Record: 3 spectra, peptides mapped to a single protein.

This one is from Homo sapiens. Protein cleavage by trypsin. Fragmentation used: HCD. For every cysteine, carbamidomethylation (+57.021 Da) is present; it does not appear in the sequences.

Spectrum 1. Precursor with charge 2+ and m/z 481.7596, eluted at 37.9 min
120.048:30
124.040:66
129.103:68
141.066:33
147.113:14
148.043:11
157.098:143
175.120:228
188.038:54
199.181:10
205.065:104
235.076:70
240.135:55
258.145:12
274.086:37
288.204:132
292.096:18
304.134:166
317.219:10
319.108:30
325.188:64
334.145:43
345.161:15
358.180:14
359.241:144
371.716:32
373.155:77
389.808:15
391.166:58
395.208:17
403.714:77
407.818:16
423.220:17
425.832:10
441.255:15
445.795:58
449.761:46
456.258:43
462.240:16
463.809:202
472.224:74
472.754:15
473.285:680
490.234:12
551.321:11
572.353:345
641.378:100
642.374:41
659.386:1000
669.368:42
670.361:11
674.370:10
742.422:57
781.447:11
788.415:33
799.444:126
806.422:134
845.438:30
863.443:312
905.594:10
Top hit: VGM[+15.9949]SVNALR (confidence 99%)
Fragment assignments: a2 129.10, b2 157.10, y1 175.12, GM[+15.9949] internal 205.07, M[+15.9949]S internal 235.08, b3-CH4SO 240.14, GM[+15.9949]S-H2O internal 274.09, y2 288.20, GM[+15.9949]S internal 292.10, b3 304.13, M[+15.9949]SV internal 334.15, y3 359.24, y7-CH4SO 2+ 371.72, b4-H2O 373.16, b4 391.17, y7 2+ 403.71, y8-H2O 2+ 423.22, precursor-CH4SO 2+ 449.76, y4-NH3 456.26, a5 462.24, b5-H2O 472.22, precursor-H2O 2+ 472.75, y4 473.29, b5 490.23, y5 572.35, y6-H2O 641.38, y6 659.39, y7-CH4SO 742.42, y7-H2O 788.42, y8-CH4SO 799.44, y7 806.42, y8-H2O 845.44, y8 863.44

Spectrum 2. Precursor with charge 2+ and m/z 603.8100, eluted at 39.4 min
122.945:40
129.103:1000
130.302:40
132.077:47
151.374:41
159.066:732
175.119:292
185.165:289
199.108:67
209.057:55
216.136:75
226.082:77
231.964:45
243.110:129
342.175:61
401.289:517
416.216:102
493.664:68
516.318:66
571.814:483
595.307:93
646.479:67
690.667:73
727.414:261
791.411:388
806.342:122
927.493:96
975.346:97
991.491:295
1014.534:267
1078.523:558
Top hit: KSAEGAM[+15.9949]DLLR (confidence 99%)
Fragment assignments: y1 175.12, b2-NH3 199.11, b2 216.14, y3 401.29, b4 416.22, y4 516.32, precursor-CH4SO 2+ 571.81, y7-CH4SO 727.41, y7 791.41, b8 806.34, y9-CH4SO 927.49, y9 991.49, y10 1078.52

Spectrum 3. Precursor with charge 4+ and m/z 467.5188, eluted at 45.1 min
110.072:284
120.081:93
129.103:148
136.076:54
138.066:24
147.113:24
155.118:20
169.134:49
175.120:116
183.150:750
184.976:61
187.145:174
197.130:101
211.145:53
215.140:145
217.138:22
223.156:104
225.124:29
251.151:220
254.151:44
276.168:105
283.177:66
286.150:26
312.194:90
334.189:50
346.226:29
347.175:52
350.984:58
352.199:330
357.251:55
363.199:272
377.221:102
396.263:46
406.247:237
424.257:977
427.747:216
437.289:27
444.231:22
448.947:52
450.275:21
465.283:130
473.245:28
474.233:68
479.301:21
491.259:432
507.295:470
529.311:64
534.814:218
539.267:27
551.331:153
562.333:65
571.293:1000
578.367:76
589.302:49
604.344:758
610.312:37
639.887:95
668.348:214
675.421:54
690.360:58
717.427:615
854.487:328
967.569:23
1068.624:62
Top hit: ELKAM[+15.9949]PITLHLLQSTR (confidence 99%)
Fragment assignments: imm(H) 110.07, y1 175.12, PI-CO internal 183.15, PI internal 211.15, a2 215.14, LH-CO internal 223.16, b2-H2O 225.12, LH internal 251.15, y2 276.17, b5-H2O 2+ 286.15, PIT internal 312.19, TLH-H2O internal 334.19, KAM[+15.9949] internal 347.18, TLH internal 352.20, y3 363.20, b4-H2O 424.26, y7 2+ 427.75, KAM[+15.9949]P internal 444.23, ITLH internal 465.28, y4-H2O 473.25, y4-NH3 474.23, y4 491.26, b9 2+ 507.30, y9 2+ 534.81, PITLH internal 562.33, b5-H2O 571.29, b5 589.30, y5 604.34, y11 2+ 639.89, b6-H2O 668.35, PITLHL internal 675.42, y6 717.43, y7 854.49, y8 967.57, y9 1068.62

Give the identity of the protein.
Transcription elongation factor A protein 2 (TCEA2, Q15560).

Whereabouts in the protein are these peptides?
KSAEGAMDLLR (22-32), ELKAMPITLHLLQSTR (33-48), VGMSVNALR (49-57).

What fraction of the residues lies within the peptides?
Residue count: 36 covered of 299 total (12%).